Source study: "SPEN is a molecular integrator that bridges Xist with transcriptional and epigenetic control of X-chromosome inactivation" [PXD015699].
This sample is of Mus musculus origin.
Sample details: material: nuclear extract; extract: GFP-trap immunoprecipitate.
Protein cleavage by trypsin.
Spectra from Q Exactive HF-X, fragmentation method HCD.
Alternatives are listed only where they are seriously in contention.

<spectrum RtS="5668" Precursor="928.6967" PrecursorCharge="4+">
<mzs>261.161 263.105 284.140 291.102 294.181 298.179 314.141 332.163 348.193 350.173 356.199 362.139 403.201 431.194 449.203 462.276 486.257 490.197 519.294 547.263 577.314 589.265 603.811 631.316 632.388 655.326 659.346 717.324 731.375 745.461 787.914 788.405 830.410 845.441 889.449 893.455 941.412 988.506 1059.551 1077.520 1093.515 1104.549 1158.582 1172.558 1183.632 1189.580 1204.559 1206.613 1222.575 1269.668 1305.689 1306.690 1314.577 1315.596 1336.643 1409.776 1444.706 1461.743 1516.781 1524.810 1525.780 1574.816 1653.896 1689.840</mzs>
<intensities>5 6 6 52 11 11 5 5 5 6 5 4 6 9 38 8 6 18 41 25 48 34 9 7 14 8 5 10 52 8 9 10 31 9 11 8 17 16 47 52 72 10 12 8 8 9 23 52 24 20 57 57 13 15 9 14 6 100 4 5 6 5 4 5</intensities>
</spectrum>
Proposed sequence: KIGYNPDTVAFVPISGWNGDNMLEPSANM[+15.9949]PWFK
How sure: 0.90
Elemental formula: C170H247N41O49S2
Theoretical neutral mass: 3710.7538 Da
Share of listed intensity explained: 42%
Bonds covered: 11 of 32
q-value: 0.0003
Organism: Mus musculus
Neutral mass: 3710.758 Da
Fragment annotation:
m/z 294.181: y(2)
m/z 577.314: y(4)
m/z 1093.515: y(9)
m/z 547.263: y(9)++
m/z 1222.575: y(10)
m/z 462.276: b(4)
m/z 788.405: b(7)
m/z 889.449: b(8)
m/z 988.506: b(9)
m/z 1059.551: b(10)
m/z 1206.613: b(11)
m/z 603.811: b(11)++
m/z 1305.689: b(12)
m/z 1204.559: y(10)-H2O
m/z 1189.580: b(11)-NH3
m/z 298.179: int PIS
m/z 490.197: int YNPD
m/z 655.326: int PISGWN
m/z 1306.690: b(12) M+1